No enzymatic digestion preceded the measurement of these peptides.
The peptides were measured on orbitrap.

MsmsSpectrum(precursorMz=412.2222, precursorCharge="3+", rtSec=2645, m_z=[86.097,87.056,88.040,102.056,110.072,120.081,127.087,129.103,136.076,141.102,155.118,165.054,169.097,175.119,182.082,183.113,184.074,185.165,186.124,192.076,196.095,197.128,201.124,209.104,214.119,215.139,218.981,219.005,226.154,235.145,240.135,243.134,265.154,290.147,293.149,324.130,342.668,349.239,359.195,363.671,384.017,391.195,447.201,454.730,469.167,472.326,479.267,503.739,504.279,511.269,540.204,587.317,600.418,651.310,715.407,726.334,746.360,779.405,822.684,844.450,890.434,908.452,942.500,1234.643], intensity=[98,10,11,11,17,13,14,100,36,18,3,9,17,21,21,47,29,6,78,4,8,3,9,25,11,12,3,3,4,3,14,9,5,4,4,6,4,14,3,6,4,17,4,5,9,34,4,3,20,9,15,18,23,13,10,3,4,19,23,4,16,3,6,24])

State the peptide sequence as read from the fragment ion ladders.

Neutral precursor mass: 1233.645 Da, from m/z 412.2222 at charge 3+.

Start at 19.018 (water plus a proton) and follow the y series from the C-terminus:
y1 175.119: +156.101 = R
y2 290.147: +115.028 = D
y3 391.195: +101.048 = T
y4 504.279: +113.084 = L/I
y5 651.310: +147.031 = M(+15.99)
y6 779.405: +128.095 = K
y7 908.452: +129.047 = E
Remainder from the last y ion to MH+: 326.20 = a stretch of undetermined residues

Reading, N- to C-terminus: [gap 326.20]EKM(ox)LTDR (unresolved stretches are given as masses). Leu and Ile weigh the same, so both are written L.

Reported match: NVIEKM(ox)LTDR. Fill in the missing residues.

Gap 326.20 -> NVI (326.195)
The peptide's calculated mass is 1233.639 Da.

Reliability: secure
Fragment ions: y1 (175.12); y2 (290.15); y3 (391.20); y4 (504.28); y5 (651.31); y6 (779.41); y7 (908.45); y7(2+) (454.73); y8(2+) (511.27); b2 (214.12); y5-CH4SO (587.32); y6-CH4SO (715.41); y7-CH4SO (844.45); y7-H2O (890.43); a1 (87.06); a2 (186.12); prec (1234.64); Imm-L/I (86.10); Imm-D (88.04); Imm-E (102.06)